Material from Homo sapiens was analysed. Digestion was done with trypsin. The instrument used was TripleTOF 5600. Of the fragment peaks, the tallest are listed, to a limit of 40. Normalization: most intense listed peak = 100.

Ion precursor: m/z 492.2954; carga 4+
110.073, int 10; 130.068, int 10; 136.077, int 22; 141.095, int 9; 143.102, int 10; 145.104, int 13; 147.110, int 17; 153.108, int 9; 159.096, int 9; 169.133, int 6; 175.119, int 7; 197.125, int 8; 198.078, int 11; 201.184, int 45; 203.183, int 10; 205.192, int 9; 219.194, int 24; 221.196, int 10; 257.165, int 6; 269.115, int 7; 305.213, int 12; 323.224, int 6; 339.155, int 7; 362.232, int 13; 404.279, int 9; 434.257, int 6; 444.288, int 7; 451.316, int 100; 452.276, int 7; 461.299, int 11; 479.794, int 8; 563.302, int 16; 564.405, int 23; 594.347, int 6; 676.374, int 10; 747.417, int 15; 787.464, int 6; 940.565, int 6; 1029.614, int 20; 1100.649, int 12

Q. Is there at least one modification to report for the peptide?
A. Yes, modified as follows: an iTRAQ 8-plex tag on the N-terminus and an iTRAQ 8-plex tag on K12.

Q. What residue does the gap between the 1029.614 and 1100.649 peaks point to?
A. gap=71.035; residue=alanine (A); residue mass=71.037

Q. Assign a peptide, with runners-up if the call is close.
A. (+304.21)-RIPWTAASSQLK(+304.21)
Estimated confidence: very strong

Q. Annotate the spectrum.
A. {"305.213": "cleaved tag", "451.316": "y1", "479.794": "b5++", "564.405": "y2", "594.347": "b8++", "940.565": "b5-H2O", "1029.614": "b6", "1100.649": "b7"}

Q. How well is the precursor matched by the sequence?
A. A theoretical m/z of 492.2978 puts the error at -4.9 ppm.

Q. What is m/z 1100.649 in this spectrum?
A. The peak at m/z 1100.649 belongs to b7, i.e. the first 7 residues (RIPWTAA), charge 1+.